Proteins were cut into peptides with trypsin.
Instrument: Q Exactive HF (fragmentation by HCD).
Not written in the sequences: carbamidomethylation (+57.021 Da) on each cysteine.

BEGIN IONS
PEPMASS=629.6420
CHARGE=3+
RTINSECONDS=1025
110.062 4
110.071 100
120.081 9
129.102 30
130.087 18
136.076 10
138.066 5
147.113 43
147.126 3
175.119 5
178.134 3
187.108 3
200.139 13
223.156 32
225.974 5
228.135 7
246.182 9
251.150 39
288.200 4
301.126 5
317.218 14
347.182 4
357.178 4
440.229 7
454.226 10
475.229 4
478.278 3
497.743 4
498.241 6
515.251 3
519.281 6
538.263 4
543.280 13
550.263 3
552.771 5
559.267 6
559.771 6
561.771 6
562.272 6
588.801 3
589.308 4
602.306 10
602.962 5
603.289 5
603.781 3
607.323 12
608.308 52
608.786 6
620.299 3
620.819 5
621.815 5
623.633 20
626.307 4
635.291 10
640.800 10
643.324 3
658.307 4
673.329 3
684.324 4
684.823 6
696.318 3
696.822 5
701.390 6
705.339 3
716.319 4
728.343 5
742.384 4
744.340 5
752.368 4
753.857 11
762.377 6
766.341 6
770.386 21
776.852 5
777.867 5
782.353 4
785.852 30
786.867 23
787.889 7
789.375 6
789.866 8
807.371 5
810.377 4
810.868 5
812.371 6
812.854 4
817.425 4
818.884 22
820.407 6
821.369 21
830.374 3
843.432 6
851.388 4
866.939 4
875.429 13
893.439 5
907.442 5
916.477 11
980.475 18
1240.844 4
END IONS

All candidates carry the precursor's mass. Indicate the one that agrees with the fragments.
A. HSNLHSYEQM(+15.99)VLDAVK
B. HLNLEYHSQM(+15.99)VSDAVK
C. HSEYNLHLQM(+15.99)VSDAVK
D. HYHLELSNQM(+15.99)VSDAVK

Result: B, HLNLEYHSQM(+15.99)VSDAVK.

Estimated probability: 0.99
Fragment assignments: 110.071 is immonium H, 129.102 is y1-H2O, 130.087 is y1-NH3, 136.076 is immonium Y, 147.113 is y1, 187.108 is VS internal, 200.139 is LN-CO internal, 223.156 is a2, 228.135 is LN internal, 246.182 is y2, 251.150 is b2, 317.218 is y3, 347.182 is b3-H2O, 357.178 is NLE internal, 454.226 is b7++, 478.278 is b4, 497.743 is b8++, 519.281 is y5, 550.263 is y10-H2O++, 552.771 is b9-H2O++, 559.267 is y10++, 559.771 is y10++ M+1, 561.771 is b9++, 562.272 is b9++ M+1, 589.308 is b5-H2O, 607.323 is b5, 608.308 is p-CH4SO+++, 623.633 is p-H2O+++, 635.291 is b10++, 640.800 is y11++, 684.823 is b11++, 696.318 is y12-H2O++, 696.822 is y12-H2O++ M+1, 728.343 is b12++, 752.368 is b6-H2O, 770.386 is b6, 776.852 is b13-H2O++, 785.852 is b13++, 810.377 is y14-NH3++, 812.371 is b14-H2O++, 812.854 is b14-NH3++, 818.884 is y14++, 821.369 is b14++, 843.432 is y15-CH4SO++, 875.429 is y15++, 893.439 is y8, 907.442 is b7, 916.477 is y9-CH4SO, 980.475 is y9